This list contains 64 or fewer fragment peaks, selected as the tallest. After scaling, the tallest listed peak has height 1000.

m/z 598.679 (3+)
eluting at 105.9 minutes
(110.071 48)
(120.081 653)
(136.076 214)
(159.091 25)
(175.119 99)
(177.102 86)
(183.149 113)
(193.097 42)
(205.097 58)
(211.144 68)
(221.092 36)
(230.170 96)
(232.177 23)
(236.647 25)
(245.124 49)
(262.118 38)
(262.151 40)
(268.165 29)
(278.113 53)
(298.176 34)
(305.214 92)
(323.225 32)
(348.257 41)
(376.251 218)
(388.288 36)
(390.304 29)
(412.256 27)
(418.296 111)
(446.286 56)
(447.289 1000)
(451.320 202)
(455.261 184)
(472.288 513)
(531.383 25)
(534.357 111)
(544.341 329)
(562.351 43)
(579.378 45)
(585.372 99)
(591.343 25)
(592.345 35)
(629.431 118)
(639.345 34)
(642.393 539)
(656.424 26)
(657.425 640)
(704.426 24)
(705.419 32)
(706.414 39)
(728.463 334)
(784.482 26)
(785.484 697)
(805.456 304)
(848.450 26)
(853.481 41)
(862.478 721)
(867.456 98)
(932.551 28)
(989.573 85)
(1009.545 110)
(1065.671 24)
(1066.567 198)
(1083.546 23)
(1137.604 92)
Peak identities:
y1 +R: 175.119
y2 +S: 262.151
y4 +PI: 472.288
y4++: 236.647
y5 +L: 585.372
y6 +G: 642.393
y7 +Y: 805.456
y8 +G: 862.478
y9 +F: 1009.545
y10 +G: 1066.567
y11 +A: 1137.604
b1 +(+304.21)-A: 376.251
b2 +A: 447.289
b3 +P: 544.341
b4 +L: 657.425
b5 +A: 728.463
b6 +G: 785.484
b7 +F: 932.551
b8 +G: 989.573
y2-NH3: 245.124
y4-NH3: 455.261
a1: 348.257
a4: 629.431
int(GF-CO): 177.102
int(PL-CO): 183.149
int(GY-CO): 193.097
int(GF): 205.097
int(PL): 211.144
int(GY): 221.092
int(GFG): 262.118
int(GLP): 268.165
int(GYG): 278.113
int(PIS): 298.176
F immonium: 120.081
Y immonium: 136.076
cleaved tag: 305.214
Sequences that fit:
  (+304.21)-AAPLAGFGYGLPISR: very strong, 99%
Mods: a TMTpro tag on the N-terminus | Matched intensity: 85% | Bonds covered: 13 of 14 | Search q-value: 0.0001 | From protein: [Pyruvate dehydrogenase (acetyl-transferring)] kinase isozyme 3, mitochondrial (Pdk3, Q922H2) | Species: Mus musculus | Measured neutral mass: 1793.015 Da

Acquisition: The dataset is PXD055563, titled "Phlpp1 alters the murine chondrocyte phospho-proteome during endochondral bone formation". The sample was sourced from Mus musculus. Conditions of this sample: material: chondrocytes; extract: total protein (unenriched); fraction: 07. Enzyme used for proteolysis: trypsin. MS used: Orbitrap Fusion Lumos.